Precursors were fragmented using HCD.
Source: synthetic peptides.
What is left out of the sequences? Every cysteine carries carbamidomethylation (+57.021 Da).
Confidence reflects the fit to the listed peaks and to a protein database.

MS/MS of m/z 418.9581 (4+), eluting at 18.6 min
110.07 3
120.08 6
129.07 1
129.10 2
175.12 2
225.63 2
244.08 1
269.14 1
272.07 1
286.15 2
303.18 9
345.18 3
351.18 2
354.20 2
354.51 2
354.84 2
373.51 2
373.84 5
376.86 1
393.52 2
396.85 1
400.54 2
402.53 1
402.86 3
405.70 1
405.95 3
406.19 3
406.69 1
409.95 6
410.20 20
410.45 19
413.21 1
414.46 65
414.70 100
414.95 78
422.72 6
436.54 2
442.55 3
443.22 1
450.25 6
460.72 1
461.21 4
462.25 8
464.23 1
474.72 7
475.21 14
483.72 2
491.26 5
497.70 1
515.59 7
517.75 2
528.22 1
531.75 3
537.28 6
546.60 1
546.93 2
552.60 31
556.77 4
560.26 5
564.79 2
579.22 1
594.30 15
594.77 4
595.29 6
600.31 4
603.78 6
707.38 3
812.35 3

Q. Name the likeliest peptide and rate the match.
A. QCGKAFHHLGSFQR
Certainty: confident, 99%

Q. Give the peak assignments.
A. 110.07 (immonium H) | 120.08 (immonium F) | 175.12 (y1) | 225.63 (y3(2+)) | 269.14 (y4(2+)) | 272.07 (b2-NH3) | 286.15 (y2-NH3) | 303.18 (y2) | 354.20 (y6(2+)) | 376.86 (y9(3+)) | 400.54 (y10(3+)) | 406.19 (b7-H2O(2+)) | 414.46 (prec-H2O(4+)) | 414.70 (prec-NH3(4+)) | 414.95 (prec-NH3(4+) 13C) | 422.72 (y7(2+)) | 450.25 (y3) | 462.25 (y12(3+)) | 474.72 (b8-H2O(2+)) | 475.21 (b8-NH3(2+)) | 483.72 (b8(2+)) | 491.26 (y8(2+)) | 515.59 (y13(3+)) | 531.75 (b9-NH3(2+)) | 537.28 (y4) | 560.26 (b10-NH3(2+)) | 564.79 (y9(2+)) | 594.30 (y5) | 600.31 (y10(2+)) | 603.78 (b11-NH3(2+)) | 707.38 (y6) | 812.35 (b7-NH3)